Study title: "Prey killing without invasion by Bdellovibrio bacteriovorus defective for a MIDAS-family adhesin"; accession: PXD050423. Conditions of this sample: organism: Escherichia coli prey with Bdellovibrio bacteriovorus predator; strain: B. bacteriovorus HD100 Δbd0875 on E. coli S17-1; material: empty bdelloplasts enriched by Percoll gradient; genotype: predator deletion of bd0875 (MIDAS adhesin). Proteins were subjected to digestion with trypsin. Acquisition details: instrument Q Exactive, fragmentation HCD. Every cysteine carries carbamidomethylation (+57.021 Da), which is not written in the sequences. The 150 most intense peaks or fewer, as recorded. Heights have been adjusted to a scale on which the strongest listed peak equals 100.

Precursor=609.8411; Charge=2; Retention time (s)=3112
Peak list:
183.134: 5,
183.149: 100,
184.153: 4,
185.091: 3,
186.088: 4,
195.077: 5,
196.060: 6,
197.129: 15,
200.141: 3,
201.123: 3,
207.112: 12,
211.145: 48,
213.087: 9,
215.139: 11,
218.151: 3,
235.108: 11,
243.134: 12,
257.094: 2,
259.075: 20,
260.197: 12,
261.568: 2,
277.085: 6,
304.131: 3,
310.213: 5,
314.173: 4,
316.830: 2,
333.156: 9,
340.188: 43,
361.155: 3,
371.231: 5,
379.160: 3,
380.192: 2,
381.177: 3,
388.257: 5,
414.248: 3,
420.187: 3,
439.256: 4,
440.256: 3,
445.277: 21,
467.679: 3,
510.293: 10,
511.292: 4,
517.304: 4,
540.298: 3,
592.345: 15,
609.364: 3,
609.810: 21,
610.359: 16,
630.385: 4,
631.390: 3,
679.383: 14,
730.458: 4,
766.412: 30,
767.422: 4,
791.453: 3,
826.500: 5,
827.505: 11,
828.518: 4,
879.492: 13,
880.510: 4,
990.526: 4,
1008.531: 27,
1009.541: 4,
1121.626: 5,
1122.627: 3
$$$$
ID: PLEISSFGQLK, 98%
Formula: C56H91N13O17 | Precursor error: +1.7 ppm | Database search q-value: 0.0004
Explained peaks: {"183.149": "a2", "184.153": "a2 isotope", "186.088": "internal-GQ", "201.123": "internal-IS", "207.112": "internal-SF-CO", "211.145": "b2", "215.139": "internal-LE-CO", "235.108": "internal-SF", "243.134": "internal-LE", "260.197": "y2", "333.156": "internal-FGQ", "340.188": "b3", "371.231": "y3-NH3", "379.160": "internal-SSFG", "388.257": "y3", "420.187": "internal-SFGQ", "445.277": "y4", "540.298": "b5", "592.345": "y5", "679.383": "y6", "766.412": "y7", "767.422": "y7 isotope", "879.492": "y8", "990.526": "y9-H2O", "1008.531": "y9", "1009.541": "y9 isotope", "1121.626": "y10", "1122.627": "y10 isotope"}